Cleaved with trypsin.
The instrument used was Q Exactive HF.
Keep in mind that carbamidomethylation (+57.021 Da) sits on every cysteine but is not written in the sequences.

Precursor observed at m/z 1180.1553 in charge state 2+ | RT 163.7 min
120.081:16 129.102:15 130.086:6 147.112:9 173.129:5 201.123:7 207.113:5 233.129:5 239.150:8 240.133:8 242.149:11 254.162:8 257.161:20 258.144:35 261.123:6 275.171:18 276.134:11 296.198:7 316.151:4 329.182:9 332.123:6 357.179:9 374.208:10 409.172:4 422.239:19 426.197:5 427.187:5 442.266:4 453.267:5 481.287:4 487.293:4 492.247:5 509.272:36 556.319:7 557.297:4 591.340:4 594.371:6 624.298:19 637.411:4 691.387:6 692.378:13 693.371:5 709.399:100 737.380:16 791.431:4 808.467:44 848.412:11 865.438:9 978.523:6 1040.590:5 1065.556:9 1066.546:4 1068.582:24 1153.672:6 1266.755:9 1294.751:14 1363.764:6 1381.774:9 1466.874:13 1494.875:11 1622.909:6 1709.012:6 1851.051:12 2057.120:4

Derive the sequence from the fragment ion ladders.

With a charge of 2+, the precursor at m/z 1180.1553 amounts to 2358.296 Da as a neutral molecule.

y series read C-terminus first; origin at water plus a proton (19.018):
y1 147.112: +128.094 = K
y2 275.171: +128.059 = Q
y3 422.239: +147.068 = F
y4 509.272: +87.033 = S
y5 624.298: +115.026 = D
y6 737.380: +113.082 = L/I
y7 865.438: +128.058 = Q
y8 978.523: +113.085 = L/I
y9 1065.556: +87.033 = S
From the final y ion to the full peptide (MH+): 1293.75 = an unassigned stretch

Here is the b series, read from the N-terminus and starting from a proton (1.007):
b2 254.162: +253.155 = a gap that fits P + R (order open)
b4 481.287: +227.125 = a gap that fits A + R, or L/I + N, or Q + V (order open)
b5 594.371: +113.084 = L/I
b6 709.399: +115.028 = D
b7 808.467: +99.068 = V
b9 1068.582: +260.115 = a gap that fits L/I + M(+15.99), or P + Y (order open)
b11 1294.751: +226.169 = a mass that would fit L/I + L/I
b12 1381.774: +87.023 = S
b13 1494.875: +113.101 = L/I
b 1851.051: +356.176 = an unassigned stretch

Together the steps give (253.155 Da)(227.125 Da)LDV(260.115 Da)(226.169 Da)SLQLDSFQK, with each open stretch written as its mass. Leu and Ile weigh the same, so both are written L.

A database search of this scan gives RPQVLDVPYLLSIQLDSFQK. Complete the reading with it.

253.155 Da is RP, whose residues add up to 253.154.
227.125 Da is QV, whose residues add up to 227.127.
260.115 Da is PY, whose residues add up to 260.116.
226.169 Da is LL, whose residues add up to 226.168.
Whole peptide: calculated 2358.295 Da, measured 2358.296.

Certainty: 99%
Ion assignments:
120.08  imm F
129.10  y1-H2O
130.09  y1-NH3
147.11  y1
173.13  int LS-CO
201.12  int LS
233.13  int PY-CO
242.15  int IQ
254.16  b2
257.16  y2-H2O
258.14  y2-NH3
261.12  int PY
275.17  y2
276.13  int FQ
316.15  int LDS
329.18  int SIQ
357.18  int QLD
374.21  int PYL
422.24  y3
442.27  int LSIQ
481.29  b4
487.29  int PYLL
492.25  y4-NH3
509.27  y4
591.34  b10++
594.37  b5
624.30  y5
691.39  b12++
692.38  b6-NH3
709.40  b6
737.38  y6
791.43  b7-NH3
808.47  b7
848.41  y7-NH3
865.44  y7
978.52  y8
1040.59  a9
1065.56  y9
1068.58  b9
1266.76  a11
1294.75  b11
1363.76  b12-H2O
1381.77  b12
1466.87  a13
1494.88  b13
1622.91  b14
1851.05  b16